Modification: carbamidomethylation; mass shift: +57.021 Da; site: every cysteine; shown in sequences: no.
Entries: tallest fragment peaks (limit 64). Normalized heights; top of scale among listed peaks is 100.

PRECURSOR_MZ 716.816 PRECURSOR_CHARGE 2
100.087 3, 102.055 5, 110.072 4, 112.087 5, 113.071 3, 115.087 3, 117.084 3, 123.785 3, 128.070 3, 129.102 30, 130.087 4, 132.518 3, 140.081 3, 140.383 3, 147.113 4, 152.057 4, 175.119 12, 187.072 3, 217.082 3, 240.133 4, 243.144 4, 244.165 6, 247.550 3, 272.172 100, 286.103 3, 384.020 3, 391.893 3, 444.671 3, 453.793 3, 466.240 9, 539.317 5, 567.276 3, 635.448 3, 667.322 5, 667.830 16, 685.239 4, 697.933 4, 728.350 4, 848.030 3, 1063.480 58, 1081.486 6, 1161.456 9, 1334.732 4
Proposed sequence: no confident match
Neutral mass: 1431.617 Da

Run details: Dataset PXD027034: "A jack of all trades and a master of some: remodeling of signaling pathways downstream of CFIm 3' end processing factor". In terms of species, the sample is from Homo sapiens. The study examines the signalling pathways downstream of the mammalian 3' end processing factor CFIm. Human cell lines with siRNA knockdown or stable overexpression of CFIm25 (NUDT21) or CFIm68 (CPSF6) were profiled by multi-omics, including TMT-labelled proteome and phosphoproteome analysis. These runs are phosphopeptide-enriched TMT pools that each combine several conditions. Recorded for this sample: material: cultured cells (cell line). Instrument | Q Exactive HF.